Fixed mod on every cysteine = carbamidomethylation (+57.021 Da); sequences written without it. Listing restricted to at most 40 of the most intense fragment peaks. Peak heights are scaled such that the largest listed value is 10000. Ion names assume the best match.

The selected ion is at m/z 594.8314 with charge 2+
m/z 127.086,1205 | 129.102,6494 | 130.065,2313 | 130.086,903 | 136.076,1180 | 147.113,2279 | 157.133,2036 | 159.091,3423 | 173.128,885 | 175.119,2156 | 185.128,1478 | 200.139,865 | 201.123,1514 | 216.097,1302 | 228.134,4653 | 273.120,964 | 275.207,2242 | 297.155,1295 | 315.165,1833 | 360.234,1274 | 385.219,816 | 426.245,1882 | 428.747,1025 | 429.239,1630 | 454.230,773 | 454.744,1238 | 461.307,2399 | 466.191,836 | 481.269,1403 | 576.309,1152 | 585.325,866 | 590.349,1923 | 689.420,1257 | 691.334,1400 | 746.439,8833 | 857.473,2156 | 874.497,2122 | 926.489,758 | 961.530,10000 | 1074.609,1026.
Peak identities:
147.113 y1
275.207 y2
461.307 y4
590.349 y5
689.420 y6
746.439 y7
874.497 y8
961.530 y9
481.269 y9(2+)
1074.609 y10
228.134 b2
315.165 b3
129.102 y1-H2O
130.086 y1-NH3
857.473 y8-NH3
428.747 y8-H2O(2+)
429.239 y8-NH3(2+)
297.155 b3-H2O
200.139 a2
173.128 int LS-CO
201.123 int LS
216.097 int SQ
273.120 int SQG
Possible identities:
- (+43.01)-ALSQGVESVKK: confident, 99%
Intensity explained: 70% | Bond coverage: 9 of 10 | Order not fixed by the main ion series: S8-V9

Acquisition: Species: Homo sapiens. The sample: clinical group: histologically normal; time: fetal; material: testis; extract: basic reversed-phase peptide fractionation; method: basic reversed-phase fractionation, LTQ Orbitrap Elite; fraction: 27. Protein cleavage by trypsin. The data were collected using HCD fragmentation.